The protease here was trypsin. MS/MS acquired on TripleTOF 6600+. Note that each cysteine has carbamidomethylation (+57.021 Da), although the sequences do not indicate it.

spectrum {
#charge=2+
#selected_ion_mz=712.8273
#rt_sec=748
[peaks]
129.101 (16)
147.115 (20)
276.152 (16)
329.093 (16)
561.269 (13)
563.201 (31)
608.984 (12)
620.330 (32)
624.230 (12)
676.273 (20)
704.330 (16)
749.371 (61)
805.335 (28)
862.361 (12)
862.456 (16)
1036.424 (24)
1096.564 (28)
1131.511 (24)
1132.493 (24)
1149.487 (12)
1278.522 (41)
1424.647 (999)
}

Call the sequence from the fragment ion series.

For the precursor at m/z 712.8273 in charge state 2+, the neutral mass is 1423.640 Da.

y-ion series, C-terminus onward, starting at 19.018 (water plus a proton):
y1 147.115: +128.097 = K
y2 276.152: +129.037 = E
y 620.330: +344.178 = a stretch that the mass alone does not identify
y 749.371: +129.041 = E
y 862.456: +113.085 = L/I
y 1096.564: +234.108 = possibly A + Y, or F + S, or H + P
Delta mass, final y ion to intact peptide (MH+): 328.08 = a stretch that the mass alone does not identify

b series, read from the N-terminus, beginning at a proton (1.007):
b 329.093: +328.086 = a stretch that the mass alone does not identify
b 563.201: +234.108 = possibly A + Y, or F + S, or H + P
b 805.335: +242.134 = possibly E + L/I, or K + N
b 862.361: +57.026 = G
b 1036.424: +174.063 = perhaps S + S
How far from the last b ion to MH+ minus water? 370.21 = a stretch that the mass alone does not identify

Given the precursor mass, the b ion at 1036.424 and the y ion at 276.152 break bonds that are 113.08 apart: L/I

Together the steps give <gap 328.086><gap 234.108>LEG<gap 174.063>LEK, with each open stretch written as its mass. I and L are not distinguished.

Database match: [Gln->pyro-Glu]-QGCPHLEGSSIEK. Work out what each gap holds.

- [Gln->pyro-Glu]-QGC[Carbamidomethyl]: calculated 328.084, observed 328.086
- PH: calculated 234.112, observed 234.108
- SS: calculated 174.064, observed 174.063
Calculated mass 1423.640 Da; observed 1423.640 Da.

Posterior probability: 99%
Fragment assignments: 147.12: y1, 276.15: y2, 620.33: y6, 749.37: y7, 862.46: y8, 1096.56: y10, 329.09: b3, 563.20: b5, 805.34: b7, 862.36: b8, 1036.42: b10, 1149.49: b11, 1278.52: b12, 1132.49: b11-NH3, 1424.65: precursor